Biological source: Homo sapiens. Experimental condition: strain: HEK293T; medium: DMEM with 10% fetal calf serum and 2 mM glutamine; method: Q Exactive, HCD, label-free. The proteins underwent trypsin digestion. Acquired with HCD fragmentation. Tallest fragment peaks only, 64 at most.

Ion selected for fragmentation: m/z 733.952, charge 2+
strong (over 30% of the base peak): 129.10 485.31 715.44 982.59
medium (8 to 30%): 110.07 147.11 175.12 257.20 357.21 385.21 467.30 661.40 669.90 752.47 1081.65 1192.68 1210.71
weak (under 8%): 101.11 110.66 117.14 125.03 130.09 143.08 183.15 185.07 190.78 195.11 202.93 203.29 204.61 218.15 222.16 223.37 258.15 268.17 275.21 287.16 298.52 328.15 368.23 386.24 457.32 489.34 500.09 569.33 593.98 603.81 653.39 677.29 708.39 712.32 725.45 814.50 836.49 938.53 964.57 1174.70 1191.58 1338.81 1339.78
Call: KKEVPAVPETLKK
Match confidence: very strong
Theoretical neutral mass: 1465.8868 Da
Precursor neutral mass: 1465.889 Da
Peak assignments: 101.11 a1, 129.10 y1-H2O, 130.09 y1-NH3, 147.11 y1, 257.20 b2, 258.15 int. KE, 268.17 int. VPA, 275.21 y2, 328.15 int. PET, 357.21 int. KEV, 368.23 b3-H2O, 386.24 b3, 457.32 a4, 467.30 b4-H2O, 485.31 b4, 489.34 y4, 569.33 int. PETLK, 653.39 b6, 669.90 y12^2, 715.44 y6, 725.45 prec-NH3^2, 752.47 b7, 814.50 y7, 964.57 y9-H2O, 982.59 y9, 1081.65 y10, 1174.70 b11-H2O, 1192.68 b11, 1210.71 y11, 1338.81 y12